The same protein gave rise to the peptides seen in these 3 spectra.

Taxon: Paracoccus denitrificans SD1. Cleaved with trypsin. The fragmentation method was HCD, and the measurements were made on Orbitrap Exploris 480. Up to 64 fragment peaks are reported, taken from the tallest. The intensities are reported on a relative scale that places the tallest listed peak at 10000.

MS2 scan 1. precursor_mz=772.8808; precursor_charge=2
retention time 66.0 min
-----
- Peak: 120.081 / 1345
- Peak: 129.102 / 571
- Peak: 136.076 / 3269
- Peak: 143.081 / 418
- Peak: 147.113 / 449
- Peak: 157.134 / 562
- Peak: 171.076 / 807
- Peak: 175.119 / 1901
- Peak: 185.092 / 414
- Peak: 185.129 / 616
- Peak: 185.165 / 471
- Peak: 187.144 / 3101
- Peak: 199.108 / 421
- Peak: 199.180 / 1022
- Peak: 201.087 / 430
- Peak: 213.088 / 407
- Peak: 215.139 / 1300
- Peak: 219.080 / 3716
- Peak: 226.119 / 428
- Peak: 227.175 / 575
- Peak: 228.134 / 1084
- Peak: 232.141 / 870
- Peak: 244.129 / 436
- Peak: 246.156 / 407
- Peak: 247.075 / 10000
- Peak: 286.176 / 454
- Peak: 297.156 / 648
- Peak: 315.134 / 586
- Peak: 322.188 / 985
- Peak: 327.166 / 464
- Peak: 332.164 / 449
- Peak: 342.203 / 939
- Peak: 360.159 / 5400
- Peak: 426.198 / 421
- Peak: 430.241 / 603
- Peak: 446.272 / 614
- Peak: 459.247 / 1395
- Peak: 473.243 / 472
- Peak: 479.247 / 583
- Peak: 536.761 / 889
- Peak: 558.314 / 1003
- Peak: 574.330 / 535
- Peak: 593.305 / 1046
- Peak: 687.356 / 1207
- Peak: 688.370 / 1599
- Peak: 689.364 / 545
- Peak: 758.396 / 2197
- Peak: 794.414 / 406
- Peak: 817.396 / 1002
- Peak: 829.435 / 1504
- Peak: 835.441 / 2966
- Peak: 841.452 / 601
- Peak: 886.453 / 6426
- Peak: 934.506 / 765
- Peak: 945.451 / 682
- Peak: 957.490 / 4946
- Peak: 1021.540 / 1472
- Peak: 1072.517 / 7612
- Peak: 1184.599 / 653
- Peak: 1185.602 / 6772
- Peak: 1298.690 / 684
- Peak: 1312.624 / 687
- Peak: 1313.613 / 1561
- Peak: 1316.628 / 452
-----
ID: DMILDAGAAEVHFR
How sure: firm, 99%
Fragment ions:
247.075: b2
1072.517: y10
1185.602: y11
886.453: y8
360.159: b3
957.490: y9
219.080: a2
758.396: y6
175.119: y1
829.435: y7
459.247: y3
120.081: F immonium
687.356: y5
593.305: y11++
199.180: int. IL-CO
558.314: y4
322.188: y2
342.203: int. ILD
536.761: y10++
1298.690: y12
479.247: y9++
227.175: int. IL
473.243: b4
332.164: a3
201.087: int. AE
143.081: int. AA

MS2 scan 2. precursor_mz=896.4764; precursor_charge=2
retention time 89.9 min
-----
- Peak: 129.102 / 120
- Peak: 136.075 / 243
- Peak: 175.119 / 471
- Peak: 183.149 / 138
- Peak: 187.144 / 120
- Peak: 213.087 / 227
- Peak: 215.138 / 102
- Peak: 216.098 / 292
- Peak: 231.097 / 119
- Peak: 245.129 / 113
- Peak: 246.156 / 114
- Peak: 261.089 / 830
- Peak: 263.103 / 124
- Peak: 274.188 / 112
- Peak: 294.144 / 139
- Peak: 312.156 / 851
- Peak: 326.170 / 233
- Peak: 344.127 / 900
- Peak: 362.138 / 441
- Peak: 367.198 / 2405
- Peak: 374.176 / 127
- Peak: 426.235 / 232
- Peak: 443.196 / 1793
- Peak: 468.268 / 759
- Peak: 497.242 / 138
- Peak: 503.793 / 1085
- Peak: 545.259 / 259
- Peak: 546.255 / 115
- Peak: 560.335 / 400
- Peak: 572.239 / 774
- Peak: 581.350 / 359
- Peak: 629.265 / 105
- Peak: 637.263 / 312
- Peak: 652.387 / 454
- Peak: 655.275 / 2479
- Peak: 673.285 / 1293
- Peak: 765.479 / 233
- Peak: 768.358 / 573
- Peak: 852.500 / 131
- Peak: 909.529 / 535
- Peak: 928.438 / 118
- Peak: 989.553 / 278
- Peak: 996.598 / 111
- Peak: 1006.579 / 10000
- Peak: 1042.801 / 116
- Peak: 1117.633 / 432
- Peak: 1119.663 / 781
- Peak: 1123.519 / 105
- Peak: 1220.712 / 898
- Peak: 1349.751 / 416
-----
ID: [-17.0265]-QSLMETLPGSLAIGHVR
How sure: firm, 99%
Fragment ions:
1006.579: y10
655.275: b6-H2O
443.196: b4
673.285: b6
503.793: y10++
344.127: int. MET-H2O
1220.712: y12
312.156: b3
261.089: int. ME
1119.663: y11
572.239: b5
468.268: y4
768.358: b7-H2O
909.529: y9
175.119: y1
652.387: y6
362.138: int. MET
1349.751: y13
560.335: y11++
581.350: y5
989.553: y10-NH3
765.479: y7
426.235: int. PGSLA
213.087: int. ET-H2O
294.144: b3-H2O
852.500: y8
374.176: int. LME
187.144: int. TL-CO
231.097: int. ET
274.188: y2
215.138: int. TL

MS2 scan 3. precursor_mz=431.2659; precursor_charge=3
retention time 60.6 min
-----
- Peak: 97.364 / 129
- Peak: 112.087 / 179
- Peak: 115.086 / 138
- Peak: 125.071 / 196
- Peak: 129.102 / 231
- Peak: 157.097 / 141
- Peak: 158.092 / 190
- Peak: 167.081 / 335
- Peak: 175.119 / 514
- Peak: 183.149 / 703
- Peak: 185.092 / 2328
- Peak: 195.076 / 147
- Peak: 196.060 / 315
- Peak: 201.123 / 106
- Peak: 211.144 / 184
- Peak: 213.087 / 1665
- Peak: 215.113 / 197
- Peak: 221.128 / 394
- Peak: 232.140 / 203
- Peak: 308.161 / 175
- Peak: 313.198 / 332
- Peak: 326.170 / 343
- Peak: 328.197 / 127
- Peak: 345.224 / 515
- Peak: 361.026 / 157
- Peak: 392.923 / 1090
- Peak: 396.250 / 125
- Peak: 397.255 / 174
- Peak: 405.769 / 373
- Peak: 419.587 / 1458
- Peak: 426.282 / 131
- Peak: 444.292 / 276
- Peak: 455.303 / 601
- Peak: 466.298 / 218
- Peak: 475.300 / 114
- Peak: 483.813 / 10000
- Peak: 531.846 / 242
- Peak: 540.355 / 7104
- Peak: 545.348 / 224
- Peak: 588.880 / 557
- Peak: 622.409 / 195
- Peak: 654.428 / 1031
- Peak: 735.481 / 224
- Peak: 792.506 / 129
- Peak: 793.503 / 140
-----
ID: DPLGVRPLVLGR
How sure: firm, 99%
Fragment ions:
483.813: y9++
540.355: y10++
185.092: a2
213.087: b2
392.923: y11+++
654.428: y6
183.149: int. PL-CO
455.303: y8++
588.880: y11++
345.224: y3
175.119: y1
405.769: y7++
326.170: b3
313.198: int. GVR
444.292: y4
531.846: y10-NH3++
129.102: int. GV-CO
232.140: y2
215.113: y2-NH3
158.092: y1-NH3
211.144: int. PL
112.087: R-NH3 immonium
308.161: b3-H2O
397.255: y7-NH3++
195.076: b2-H2O
157.097: int. GV
793.503: y7-NH3
426.282: y4-H2O
328.197: y3-NH3
475.300: y9-NH3++

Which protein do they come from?
Amidophosphoribosyltransferase (purF, A1B911).

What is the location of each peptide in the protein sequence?
QSLMETLPGSLAIGHVR (76-92), DPLGVRPLVLGR (195-206), DMILDAGAAEVHFR (382-395).

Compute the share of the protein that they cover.
Residues covered: 43; residues in the protein: 499; coverage: 9%.